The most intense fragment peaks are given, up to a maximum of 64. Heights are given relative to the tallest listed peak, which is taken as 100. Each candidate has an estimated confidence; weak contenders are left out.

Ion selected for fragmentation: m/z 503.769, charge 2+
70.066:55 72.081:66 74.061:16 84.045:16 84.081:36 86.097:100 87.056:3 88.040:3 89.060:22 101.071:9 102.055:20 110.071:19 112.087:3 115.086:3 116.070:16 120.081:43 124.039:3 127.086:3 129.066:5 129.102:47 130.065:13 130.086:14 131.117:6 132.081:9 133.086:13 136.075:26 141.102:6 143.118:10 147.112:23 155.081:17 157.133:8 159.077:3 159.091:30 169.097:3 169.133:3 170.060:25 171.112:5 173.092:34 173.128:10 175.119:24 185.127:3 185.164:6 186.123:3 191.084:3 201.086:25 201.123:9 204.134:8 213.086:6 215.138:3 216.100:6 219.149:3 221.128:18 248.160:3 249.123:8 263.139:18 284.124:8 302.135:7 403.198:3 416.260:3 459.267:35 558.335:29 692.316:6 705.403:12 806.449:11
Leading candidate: AETFVGNLR (near certain, 99%)
Modifications: none | Chemical formula: C44H71N13O14 | Calculated monoisotopic mass: 1005.5243 Da | Share of listed intensity explained: 45% | Cleavages seen: 5 of 8
Peak assignments: y1 (175.119), y4 (459.267), y5 (558.335), y6 (705.403), y7 (806.449), b2 (201.086), b3 (302.135), b3-18 (284.124), a2 (173.092), immonium V (72.081), immonium T (74.061), immonium E-18 (84.045), immonium L/I (86.097), immonium N (87.056), immonium E (102.055), immonium R-17 (112.087), immonium F (120.081)

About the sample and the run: Digested with trypsin. MS used: Q Exactive.